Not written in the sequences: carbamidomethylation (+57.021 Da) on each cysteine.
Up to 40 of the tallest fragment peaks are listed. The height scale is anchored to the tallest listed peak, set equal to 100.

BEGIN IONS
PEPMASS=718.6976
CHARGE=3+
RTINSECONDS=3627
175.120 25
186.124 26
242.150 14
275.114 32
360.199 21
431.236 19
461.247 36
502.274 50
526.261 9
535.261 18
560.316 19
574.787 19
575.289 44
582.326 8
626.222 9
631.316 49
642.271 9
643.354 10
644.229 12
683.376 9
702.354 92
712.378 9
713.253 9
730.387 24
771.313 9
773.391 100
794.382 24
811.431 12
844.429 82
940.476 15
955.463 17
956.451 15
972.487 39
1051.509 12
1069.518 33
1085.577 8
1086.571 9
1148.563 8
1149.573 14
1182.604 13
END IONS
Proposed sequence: IGKPDATQEELQAAAEAANAR
Confidence in the match: 0.99
Precursor mass error: -0.1 ppm
Explained intensity: 69%
Protein: MDR-like ABC transporter (CHLRE_17g725200v5, A0A2K3CQM8)
Stretches of unproven order: I1-A6, N19-A20
Interpreted peaks: 175.120 -> y1+ | 186.124 -> int. GK | 242.150 -> int. LQ | 360.199 -> y3+ | 431.236 -> y4+ | 502.274 -> y5+ | 526.261 -> b10-H2O++ | 535.261 -> b10++ | 582.326 -> b6+ | 631.316 -> y6+ | 642.271 -> int. PDATQE | 683.376 -> b7+ | 702.354 -> y7+ | 773.391 -> y8+ | 811.431 -> b8+ | 844.429 -> y9+ | 940.476 -> b9+ | 955.463 -> y10-NH3+ | 972.487 -> y10+ | 1051.509 -> b10-H2O+ | 1069.518 -> b10+ | 1085.577 -> y11+ | 1182.604 -> b11+

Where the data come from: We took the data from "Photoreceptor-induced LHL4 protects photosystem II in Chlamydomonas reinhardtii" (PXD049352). The sample analysed here came from Chlamydomonas reinhardtii. The enzyme used for digestion was trypsin. Data acquired on Orbitrap Exploris 480.